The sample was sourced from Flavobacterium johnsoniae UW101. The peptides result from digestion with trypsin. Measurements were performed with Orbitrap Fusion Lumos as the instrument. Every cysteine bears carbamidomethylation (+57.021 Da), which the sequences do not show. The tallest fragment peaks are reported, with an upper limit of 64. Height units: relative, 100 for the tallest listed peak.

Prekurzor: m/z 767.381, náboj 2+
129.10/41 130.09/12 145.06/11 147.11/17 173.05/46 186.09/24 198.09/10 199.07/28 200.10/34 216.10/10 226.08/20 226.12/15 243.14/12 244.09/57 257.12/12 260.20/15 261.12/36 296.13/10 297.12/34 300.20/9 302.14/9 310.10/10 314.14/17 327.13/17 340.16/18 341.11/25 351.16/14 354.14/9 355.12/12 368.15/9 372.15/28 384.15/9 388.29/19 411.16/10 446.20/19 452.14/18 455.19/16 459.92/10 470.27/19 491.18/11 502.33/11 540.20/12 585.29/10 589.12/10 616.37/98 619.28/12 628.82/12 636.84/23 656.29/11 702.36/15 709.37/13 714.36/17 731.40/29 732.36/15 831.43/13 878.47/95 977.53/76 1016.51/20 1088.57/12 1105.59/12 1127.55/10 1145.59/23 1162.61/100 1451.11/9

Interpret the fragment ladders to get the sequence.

The precursor's neutral mass is 1532.747 Da, given m/z 767.381 and charge 2+.

y ions read from the C-terminal end; the starting point is water plus a proton (19.018):
y1 147.11: +128.09 = K
y2 260.20: +113.09 = L/I
y3 388.29: +128.09 = K
y4 502.33: +114.04 = N
y(n) 616.37: +114.04 = perhaps N, or G + G
y(n) 731.40: +115.03 = D
y(n) 878.47: +147.07 = F
y(n) 977.53: +99.06 = V
y(n) 1105.59: +128.06 = Q
y(n) 1162.61: +57.02 = G
Intact peptide (MH+) less the final y ion: 371.14 = a stretch of undetermined residues

b-ion ladder, read starting at the N-terminus, from a single proton (1.007):
b2 173.05: +172.04 = maybe D + G; order not shown
b3 244.09: +71.04 = A
b4 372.15: +128.06 = Q
b(n) 656.29: +284.14 = maybe F + H, or Q + R; order not shown

Putting the steps together: [172.04]AQGQVFD[114.04]NKLK. This is not a full sequence. Mass does not tell L from I, so L stands for either.

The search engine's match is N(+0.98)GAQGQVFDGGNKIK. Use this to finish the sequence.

The gap of 172.04 is N(+0.98)G, calculated 172.048.
The gap of 114.04 is GG, calculated 114.043.
The peptide's calculated mass is 1532.758 Da.

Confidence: fairly confident
Annotation: 129.10 y1-H2O; 130.09 y1-NH3; 145.06 a2; 147.11 y1; 173.05 b2; 186.09 int(QG); 200.10 int(AQ); 216.10 a3; 226.08 b3-H2O; 243.14 int(NK); 244.09 b3; 257.12 int(GAQ); 260.20 y2; 314.14 int(QGQ); 354.14 b4-H2O; 355.12 b4-NH3; 372.15 b4; 388.29 y3; 502.33 y4; 540.20 b6-NH3; 616.37 y6; 636.84 y12-H2O++; 656.29 b7; 731.40 y7; 878.47 y8; 977.53 y9; 1088.57 y10-NH3; 1105.59 y10; 1145.59 y11-NH3; 1162.61 y11